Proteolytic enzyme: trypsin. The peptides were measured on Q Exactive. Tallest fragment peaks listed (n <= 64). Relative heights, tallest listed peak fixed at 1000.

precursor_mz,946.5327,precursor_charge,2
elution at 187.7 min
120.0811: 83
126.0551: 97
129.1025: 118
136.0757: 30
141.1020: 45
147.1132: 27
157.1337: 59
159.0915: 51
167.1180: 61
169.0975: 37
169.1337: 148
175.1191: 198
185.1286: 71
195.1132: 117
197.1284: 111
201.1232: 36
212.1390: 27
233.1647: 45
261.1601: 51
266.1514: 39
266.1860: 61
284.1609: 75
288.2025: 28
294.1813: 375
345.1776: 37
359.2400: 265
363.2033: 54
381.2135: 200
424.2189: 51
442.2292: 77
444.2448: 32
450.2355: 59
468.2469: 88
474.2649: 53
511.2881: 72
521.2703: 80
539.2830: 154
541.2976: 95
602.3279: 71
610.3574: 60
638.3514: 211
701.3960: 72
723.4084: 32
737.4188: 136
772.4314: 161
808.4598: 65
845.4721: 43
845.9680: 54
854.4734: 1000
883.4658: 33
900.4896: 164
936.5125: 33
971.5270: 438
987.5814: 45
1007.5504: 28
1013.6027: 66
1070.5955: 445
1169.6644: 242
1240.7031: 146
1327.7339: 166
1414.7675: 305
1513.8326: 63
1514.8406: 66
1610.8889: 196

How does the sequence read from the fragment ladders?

For precursor m/z 946.5327 and charge 2+: neutral mass 1891.051 Da.

y series, C-terminal residue first, counted from water plus a proton (19.018):
y1 175.1191: +156.1013 = R
y2 288.2025: +113.0834 = L/I
y3 359.2400: +71.0375 = A
y4 474.2649: +115.0249 = D
y5 602.3279: +128.0630 = Q
y6 701.3960: +99.0681 = V
y7 772.4314: +71.0354 = A
y8 900.4896: +128.0582 = Q
y9 971.5270: +71.0374 = A
y10 1070.5955: +99.0685 = V
y11 1169.6644: +99.0689 = V
y12 1240.7031: +71.0387 = A
y13 1327.7339: +87.0308 = S
y14 1414.7675: +87.0336 = S
y15 1513.8326: +99.0651 = V
y16 1610.8889: +97.0563 = P
Spacing between the final y ion and MH+: 281.17 = an unassigned stretch

b series, reading in from the N-terminus, initial value a proton (1.007):
b2 185.1286: +184.1213 = possibly A + L/I (order not shown)
b ion 723.4084: +538.2798 = an unassigned stretch

Across the two ladders, b 185.1286 to the complement of y 1610.8889: 97.05 = P

Combined: [gap 184.1213]PPVSSAVVAQAVQDALR. These steps give only the mass of each gap. I and L are not distinguished.

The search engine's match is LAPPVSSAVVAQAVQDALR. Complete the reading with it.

LA accounts for the 184.1213 gap (calc. 184.121).
The whole peptide comes to 1891.053 Da, against 1891.051 measured.

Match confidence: 99%
Interpreted peaks: 175.1191 [y1], 288.2025 [y2], 359.2400 [y3], 474.2649 [y4], 602.3279 [y5], 701.3960 [y6], 772.4314 [y7], 900.4896 [y8], 971.5270 [y9], 1070.5955 [y10], 1169.6644 [y11], 1240.7031 [y12], 1327.7339 [y13], 1414.7675 [y14], 1513.8326 [y15], 1610.8889 [y16], 854.4734 [y17 2+], 185.1286 [b2], 723.4084 [b8], 883.4658 [y8-NH3], 845.4721 [y17-H2O 2+], 845.9680 [y17-NH3 2+], 167.1180 [b2-H2O], 157.1337 [a2], 141.1020 [internal-AP-CO], 169.0975 [internal-AP], 169.1337 [internal-PV-CO], 195.1132 [internal-PP], 197.1284 [internal-PV], 266.1514 [internal-APP], 284.1609 [internal-PVS], 294.1813 [internal-PPV], 345.1776 [internal-VSSA], 381.2135 [internal-PPVS], 442.2292 [internal-PVSSA], 468.2469 [internal-PPVSS], 539.2830 [internal-PPVSSA], 541.2976 [internal-PVSSAV], 1514.8406 [y15 isotope]